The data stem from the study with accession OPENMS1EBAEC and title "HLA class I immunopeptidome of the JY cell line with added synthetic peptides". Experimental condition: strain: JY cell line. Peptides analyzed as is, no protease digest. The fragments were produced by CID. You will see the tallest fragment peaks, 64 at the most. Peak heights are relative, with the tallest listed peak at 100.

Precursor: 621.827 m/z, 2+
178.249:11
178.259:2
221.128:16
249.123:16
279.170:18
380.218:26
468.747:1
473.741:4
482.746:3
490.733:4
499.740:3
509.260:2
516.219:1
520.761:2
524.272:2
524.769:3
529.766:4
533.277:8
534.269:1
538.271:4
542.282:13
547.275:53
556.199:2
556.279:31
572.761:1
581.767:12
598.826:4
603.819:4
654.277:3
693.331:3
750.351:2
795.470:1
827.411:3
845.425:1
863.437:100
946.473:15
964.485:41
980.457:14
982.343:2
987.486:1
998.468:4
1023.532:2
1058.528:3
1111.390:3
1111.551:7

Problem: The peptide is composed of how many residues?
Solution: Length: 12 residues.

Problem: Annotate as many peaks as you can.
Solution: y2 +FI (279.170), y3 +T (380.218), y9 (987.486), y10 +A (1058.528), y10^2 (529.766), b7 (693.331), b8 +G (750.351), b9 +I (863.437), b10 +T (964.485), b10^2 (482.746), b11 +F (1111.551), b11^2 (556.279), y10-H2O^2 (520.761), b9-H2O (845.425), b10-H2O (946.473), b10-H2O^2 (473.741), b11-H2O^2 (547.275), internal TF-CO (221.128), internal TF (249.123)

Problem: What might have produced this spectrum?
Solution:
1) ALAGHQDGITFI (99%)

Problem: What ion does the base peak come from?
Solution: That peak, m/z 863.437, is b9: the first 9 residues (ALAGHQDGI), charge 1+.